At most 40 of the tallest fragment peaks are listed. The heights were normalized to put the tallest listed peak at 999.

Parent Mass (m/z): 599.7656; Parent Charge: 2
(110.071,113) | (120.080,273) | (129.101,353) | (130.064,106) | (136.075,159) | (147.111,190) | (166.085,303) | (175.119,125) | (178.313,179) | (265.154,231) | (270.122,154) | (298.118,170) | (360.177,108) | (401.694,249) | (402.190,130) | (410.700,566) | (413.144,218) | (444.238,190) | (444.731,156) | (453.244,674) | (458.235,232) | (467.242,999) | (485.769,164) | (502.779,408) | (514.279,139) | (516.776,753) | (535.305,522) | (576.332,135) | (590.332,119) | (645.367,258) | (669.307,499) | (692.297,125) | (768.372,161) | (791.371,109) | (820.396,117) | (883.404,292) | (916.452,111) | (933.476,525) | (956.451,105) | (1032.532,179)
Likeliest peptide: EWDVTEEYK - confident, 99%
PTMs: none; Molecular formula: C54H75N11O20; Precursor error: -1.9 ppm; Measured neutral mass: 1197.517 Da; Order not fixed by the main ion series: E1-W2, T5-Y8
Marked peaks:
  129.101 y(1)-H2O
  136.075 immonium Y
  147.111 y(1)
  298.118 b(2)-H2O
  413.144 b(3)-H2O
  669.307 y(5)
  768.372 y(6)
  883.404 y(7)

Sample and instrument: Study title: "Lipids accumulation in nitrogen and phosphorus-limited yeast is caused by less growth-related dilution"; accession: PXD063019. Species in the dataset: Yarrowia lipolytica and Rhodotorula toruloides. Sample details: strain: IFO0880; material: cells; method: label-free data-dependent acquisition, Orbitrap Fusion Lumos. The protease here was trypsin. Peptide fragmentation: HCD.